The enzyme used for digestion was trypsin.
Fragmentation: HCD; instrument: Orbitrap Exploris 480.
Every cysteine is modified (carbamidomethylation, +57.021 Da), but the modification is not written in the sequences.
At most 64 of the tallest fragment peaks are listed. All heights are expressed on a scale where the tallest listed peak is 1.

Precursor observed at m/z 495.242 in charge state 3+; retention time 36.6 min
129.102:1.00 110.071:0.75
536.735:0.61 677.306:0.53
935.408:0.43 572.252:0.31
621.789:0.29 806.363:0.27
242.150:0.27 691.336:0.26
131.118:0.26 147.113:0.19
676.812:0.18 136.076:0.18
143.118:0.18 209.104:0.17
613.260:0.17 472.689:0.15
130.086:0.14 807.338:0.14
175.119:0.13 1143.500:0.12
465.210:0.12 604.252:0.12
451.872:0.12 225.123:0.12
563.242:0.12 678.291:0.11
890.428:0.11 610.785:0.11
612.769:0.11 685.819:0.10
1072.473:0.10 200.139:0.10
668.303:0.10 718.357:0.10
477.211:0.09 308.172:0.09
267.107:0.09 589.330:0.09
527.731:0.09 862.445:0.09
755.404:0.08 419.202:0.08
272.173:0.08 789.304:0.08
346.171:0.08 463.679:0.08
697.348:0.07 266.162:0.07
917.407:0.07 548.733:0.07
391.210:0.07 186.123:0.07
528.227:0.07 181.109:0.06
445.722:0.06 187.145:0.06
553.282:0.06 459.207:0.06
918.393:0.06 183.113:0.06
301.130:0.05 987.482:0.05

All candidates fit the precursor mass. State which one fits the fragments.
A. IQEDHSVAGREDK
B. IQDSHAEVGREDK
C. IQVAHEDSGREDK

Choice C, IQVAHEDSGREDK.

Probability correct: 0.99
Assignments: y1 (147.11) | y6 (691.34) | y6²⁺ (346.17) | y7 (806.36) | y8 (935.41) | y9 (1072.47) | y9²⁺ (536.74) | y10 (1143.50) | y10²⁺ (572.25) | y11²⁺ (621.79) | y12²⁺ (685.82) | b2 (242.15) | y1-H2O (129.10) | y1-NH3 (130.09) | y9-H2O²⁺ (527.73) | y9-NH3²⁺ (528.23) | y12-H2O²⁺ (676.81) | y12-NH3²⁺ (677.31) | b2-NH3 (225.12) | int(AH-CO) (181.11) | int(AH) (209.10) | int(HE) (267.11) | int(VAH) (308.17) | immonium H (110.07)